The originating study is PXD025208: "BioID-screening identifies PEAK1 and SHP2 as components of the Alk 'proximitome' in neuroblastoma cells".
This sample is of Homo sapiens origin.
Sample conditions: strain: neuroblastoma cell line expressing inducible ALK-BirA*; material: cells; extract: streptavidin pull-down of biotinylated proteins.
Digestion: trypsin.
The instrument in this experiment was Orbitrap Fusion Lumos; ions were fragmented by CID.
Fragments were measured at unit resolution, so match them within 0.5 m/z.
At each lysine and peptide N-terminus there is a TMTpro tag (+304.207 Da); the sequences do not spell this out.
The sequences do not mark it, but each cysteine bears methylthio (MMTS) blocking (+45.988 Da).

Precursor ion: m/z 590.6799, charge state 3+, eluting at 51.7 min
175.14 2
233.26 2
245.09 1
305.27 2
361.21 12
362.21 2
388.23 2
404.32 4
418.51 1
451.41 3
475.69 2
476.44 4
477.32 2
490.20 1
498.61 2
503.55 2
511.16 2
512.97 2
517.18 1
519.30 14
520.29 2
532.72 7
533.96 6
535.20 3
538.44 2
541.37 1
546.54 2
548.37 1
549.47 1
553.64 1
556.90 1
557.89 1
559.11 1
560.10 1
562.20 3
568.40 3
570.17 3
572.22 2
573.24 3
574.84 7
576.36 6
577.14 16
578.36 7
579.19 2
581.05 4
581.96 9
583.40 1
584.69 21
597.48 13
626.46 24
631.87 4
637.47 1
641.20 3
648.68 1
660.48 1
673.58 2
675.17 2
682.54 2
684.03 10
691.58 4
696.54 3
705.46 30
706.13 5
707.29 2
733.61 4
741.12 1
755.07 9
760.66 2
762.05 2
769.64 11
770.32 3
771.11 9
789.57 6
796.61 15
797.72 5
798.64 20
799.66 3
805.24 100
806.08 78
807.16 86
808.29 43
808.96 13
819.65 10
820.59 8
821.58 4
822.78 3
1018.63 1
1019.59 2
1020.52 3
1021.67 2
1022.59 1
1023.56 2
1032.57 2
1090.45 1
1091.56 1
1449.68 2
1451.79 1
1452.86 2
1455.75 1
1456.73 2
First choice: VDKLESEVSR (prob. 99%)
Molecular formula: C64[13C]14H134N16[15N]4O25; Calculated monoisotopic mass: 1769.0180 Da; Share of listed intensity explained: 28%; Cleavages seen: 8 of 9; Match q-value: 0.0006; From protein: Girdin (CCDC88A, Q3V6T2); Measured neutral mass: 1769.018 Da
Ion assignments: 361.21 (y3 +VSR), 577.14 (y5 +SE), 819.65 (y7 +LE), 626.46 (y8 2+ +K), 684.03 (y9 2+ +D), 404.32 (b1 +V), 519.30 (b2 +D), 476.44 (b3 2+ +K), 597.48 (b5 2+ +LE), 641.20 (b6 2+ +S), 705.46 (b7 2+ +E), 755.07 (b8 2+ +V), 798.64 (b9 2+ +S), 631.87 (b6-H2O 2+), 696.54 (b7-H2O 2+), 789.57 (b9-H2O 2+), 584.69 (precursor-H2O 3+), 362.21 (y3 iso1), 520.29 (b2 iso1)